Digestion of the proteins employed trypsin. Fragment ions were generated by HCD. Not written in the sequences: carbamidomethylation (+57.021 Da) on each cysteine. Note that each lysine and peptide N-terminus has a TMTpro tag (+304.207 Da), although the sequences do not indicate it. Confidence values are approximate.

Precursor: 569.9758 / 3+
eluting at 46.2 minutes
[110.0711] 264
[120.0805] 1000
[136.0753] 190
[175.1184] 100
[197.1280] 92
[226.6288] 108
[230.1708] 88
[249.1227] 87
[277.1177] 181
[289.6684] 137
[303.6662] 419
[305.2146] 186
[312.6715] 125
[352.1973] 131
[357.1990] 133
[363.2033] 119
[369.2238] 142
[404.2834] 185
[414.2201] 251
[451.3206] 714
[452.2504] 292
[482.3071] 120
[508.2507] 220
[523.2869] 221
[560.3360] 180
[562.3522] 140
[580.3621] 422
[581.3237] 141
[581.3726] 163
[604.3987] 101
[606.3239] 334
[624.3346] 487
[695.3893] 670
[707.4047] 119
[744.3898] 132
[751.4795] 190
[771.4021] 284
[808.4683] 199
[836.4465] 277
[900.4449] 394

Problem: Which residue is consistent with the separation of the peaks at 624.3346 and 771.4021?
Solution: The residue matching the gap of 147.0675 is phenylalanine (F), residue mass 147.0684.

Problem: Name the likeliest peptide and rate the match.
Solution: M[Oxidation]ATFEIDEK
Estimated probability: 0.99
Other candidates: none

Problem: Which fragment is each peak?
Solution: {"immonium F": 120.0805, "int(TF)": 249.1227, "int(FE)": 277.1177, "cleaved tag": 305.2146, "y1": 451.3206, "b1": 452.2504, "b2": 523.2869, "b3-64": 560.3360, "y2-18": 562.3522, "y2": 580.3621, "b3-18": 606.3239, "b3": 624.3346, "y3": 695.3893, "b4-64": 707.4047, "b4": 771.4021, "y4": 808.4683, "b5-64": 836.4465, "b5": 900.4449}

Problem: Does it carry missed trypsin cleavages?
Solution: Zero missed sites.

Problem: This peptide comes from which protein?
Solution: Insulin-degrading enzyme (IDE, P14735), residues 649 to 657.